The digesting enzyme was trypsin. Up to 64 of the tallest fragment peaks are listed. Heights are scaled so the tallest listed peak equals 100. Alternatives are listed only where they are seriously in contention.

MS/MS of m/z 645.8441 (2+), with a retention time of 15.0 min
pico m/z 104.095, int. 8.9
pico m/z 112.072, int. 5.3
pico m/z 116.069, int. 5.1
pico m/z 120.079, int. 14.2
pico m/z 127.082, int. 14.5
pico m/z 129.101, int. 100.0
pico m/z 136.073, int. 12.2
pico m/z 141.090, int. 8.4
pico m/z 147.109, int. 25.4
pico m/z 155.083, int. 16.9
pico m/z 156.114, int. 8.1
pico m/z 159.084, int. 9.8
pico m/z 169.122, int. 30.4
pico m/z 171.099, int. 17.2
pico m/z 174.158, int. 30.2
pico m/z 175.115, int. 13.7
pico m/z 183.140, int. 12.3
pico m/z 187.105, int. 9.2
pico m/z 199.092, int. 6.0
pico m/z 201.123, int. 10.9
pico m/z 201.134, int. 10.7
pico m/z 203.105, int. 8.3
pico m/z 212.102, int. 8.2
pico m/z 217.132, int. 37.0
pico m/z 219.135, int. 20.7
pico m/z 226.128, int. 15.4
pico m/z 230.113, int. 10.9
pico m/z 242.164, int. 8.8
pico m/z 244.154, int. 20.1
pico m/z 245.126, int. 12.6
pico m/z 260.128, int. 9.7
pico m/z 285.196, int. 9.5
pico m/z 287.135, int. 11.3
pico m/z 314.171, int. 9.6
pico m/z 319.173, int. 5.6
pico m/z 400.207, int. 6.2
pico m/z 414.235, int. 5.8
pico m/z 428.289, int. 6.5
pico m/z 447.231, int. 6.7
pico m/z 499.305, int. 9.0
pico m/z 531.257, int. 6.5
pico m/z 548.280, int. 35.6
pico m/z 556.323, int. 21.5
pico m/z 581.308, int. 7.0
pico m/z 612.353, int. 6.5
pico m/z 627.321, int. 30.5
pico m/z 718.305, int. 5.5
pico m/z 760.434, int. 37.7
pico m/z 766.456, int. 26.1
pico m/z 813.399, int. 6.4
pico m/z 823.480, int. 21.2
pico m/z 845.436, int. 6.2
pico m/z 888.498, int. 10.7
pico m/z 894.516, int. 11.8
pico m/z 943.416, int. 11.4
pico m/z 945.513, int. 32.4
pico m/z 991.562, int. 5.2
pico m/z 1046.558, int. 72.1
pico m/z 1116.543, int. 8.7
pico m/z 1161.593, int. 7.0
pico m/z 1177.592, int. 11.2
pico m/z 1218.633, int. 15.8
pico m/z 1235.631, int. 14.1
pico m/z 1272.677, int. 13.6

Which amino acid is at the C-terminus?
The residue is arginine (R).

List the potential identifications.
{"IMTGQLVTQSGR": 0.99}

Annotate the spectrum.
internal TGQ: 287.135
y3: 319.173
y4: 447.231
b5: 531.257
y5: 548.280
b6-NH3: 627.321
y7: 760.434
y8: 888.498
y9: 945.513
y10: 1046.558
y11: 1177.592

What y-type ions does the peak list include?
y3, y4, y5, y7, y8, y9, y10 and y11.

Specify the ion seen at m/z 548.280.
The ion observed at m/z 548.280 is y5. It represents the last 5 residues (TQSGR), charge 1+.